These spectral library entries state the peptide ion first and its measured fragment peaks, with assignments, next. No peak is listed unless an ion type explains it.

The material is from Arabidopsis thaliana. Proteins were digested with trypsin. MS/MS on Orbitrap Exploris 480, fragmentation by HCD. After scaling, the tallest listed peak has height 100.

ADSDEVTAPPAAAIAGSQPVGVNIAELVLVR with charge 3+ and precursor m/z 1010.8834
175.120 14 y1+
254.151 7 internal PVG
266.151 8 internal APP
325.190 6 internal QPV
332.110 11 internal SDE
337.188 8 internal APPA
387.272 12 y3+
389.131 9 b4+
408.225 20 internal PPAAA
447.135 10 internal DSDE
518.174 7 b5+
521.310 18 internal PPAAAI
599.426 7 y5+
617.242 12 b6+
689.925 16 y13++
728.473 8 y6+
771.320 10 b8-H2O+
789.328 9 b8+
799.505 16 y7+
1026.627 15 y9+
1121.654 39 y23++
1122.156 91 y23++ iso1
1125.513 8 b12+
1125.699 10 y10+
1182.720 23 y11+
1378.846 100 y13+
1650.962 9 y16+
1651.954 10 y16+ iso1
1721.990 10 y17+
Match probability: 90%

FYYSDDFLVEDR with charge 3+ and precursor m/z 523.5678
120.081 100 F immonium
136.076 42 Y immonium
158.093 7 y1-NH3+
175.120 23 y1+
251.105 4 internal YS
273.120 4 y2-NH3+
283.145 13 a2+
290.146 14 y2+
311.140 14 b2+
318.094 4 internal SDD
419.190 28 y3+
481.158 9 internal YSDD
518.259 53 y4+
631.342 19 y5+
791.291 3 b6+
1095.505 5 y9+
Match probability: 99%

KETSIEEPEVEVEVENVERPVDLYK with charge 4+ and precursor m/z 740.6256
129.103 31 y1-H2O+
130.087 18 y1-NH3+
136.076 30 Y immonium
147.113 42 y1+
183.113 16 internal SI-H2O
199.108 27 internal EP-CO
201.124 39 internal SI
211.108 7 internal EV-H2O
227.103 64 internal EP
229.119 52 internal EV
258.146 8 b2+
310.177 34 y2+
312.157 7 internal PVD
326.172 11 internal PEV
340.151 7 internal EVE-H2O
358.161 14 internal EVE
409.206 7 b7++
423.261 29 y3+
455.214 18 internal EPEV
457.230 9 internal EVEV
538.291 10 y4+
541.300 7 b5-H2O+
559.310 27 b5+
571.784 8 b10++
616.837 17 y10++
670.341 8 b6-H2O+
681.359 30 y11++
688.352 36 b6+
715.037 33 y18+++
730.893 61 y12++
734.410 16 y6+
786.411 16 y13-H2O++
789.402 13 a7+
795.414 100 y13++
799.384 16 b7-H2O+
817.396 93 b7+
844.948 96 y14++
890.510 10 y7+
900.464 20 y15-H2O++
909.470 81 y15++
959.005 61 y16++
1014.522 9 y17-H2O++
1019.557 16 y8+
1023.525 16 y17++
1025.481 10 b9-H2O+
1043.491 83 b9+
1072.054 21 y18++
1142.560 22 b10+
1232.669 15 y10+
1271.607 21 b11+
1361.707 16 y11+
1460.776 7 y12+
Match probability: 99%

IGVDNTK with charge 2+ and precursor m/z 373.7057
129.103 23 y1-H2O+
143.118 18 a2+
147.113 14 y1+
171.114 14 b2+
248.162 14 y2+
362.205 12 y3+
477.232 24 y4+
576.299 15 y5+
633.322 100 y6+
Match probability: 99%